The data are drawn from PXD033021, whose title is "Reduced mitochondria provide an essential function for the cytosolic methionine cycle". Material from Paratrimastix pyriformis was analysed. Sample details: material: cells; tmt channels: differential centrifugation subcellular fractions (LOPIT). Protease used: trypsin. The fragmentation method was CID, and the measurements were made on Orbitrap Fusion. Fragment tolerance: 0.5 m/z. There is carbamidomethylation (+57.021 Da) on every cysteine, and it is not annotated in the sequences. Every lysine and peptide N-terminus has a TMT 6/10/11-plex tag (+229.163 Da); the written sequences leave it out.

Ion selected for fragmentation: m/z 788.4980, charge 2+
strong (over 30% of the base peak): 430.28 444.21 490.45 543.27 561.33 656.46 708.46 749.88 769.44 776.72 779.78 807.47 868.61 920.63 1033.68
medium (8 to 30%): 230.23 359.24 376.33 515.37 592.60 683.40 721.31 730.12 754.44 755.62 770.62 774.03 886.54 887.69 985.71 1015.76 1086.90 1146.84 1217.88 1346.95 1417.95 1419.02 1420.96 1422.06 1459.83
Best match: EAILLVFANK (99%)
Modifications: only the fixed ones
Elemental formula: C69[13C]8H128N14[15N]2O18
Calculated mass: 1574.9802 Da
Mass error: +0.8 ppm
Intensity explained: 68%
Source protein: ADP-ribosylation factor 1 (PAPYR_8108, A0ABQ8UBF6)
Position in protein: 160-169
Species: Paratrimastix pyriformis
Measured neutral mass: 1574.981 Da
Stretches of unproven order: none
Peak identities: 359.24 b1; 376.33 y1; 430.28 b2; 490.45 y2; 515.37 a3; 543.27 b3; 561.33 y3; 656.46 b4; 708.46 y4; 769.44 b5; 770.62 b5 isotope; 779.78 precursor-H2O^2+; 807.47 y5; 868.61 b6; 920.63 y6; 1015.76 b7; 1033.68 y7; 1146.84 y8; 1217.88 y9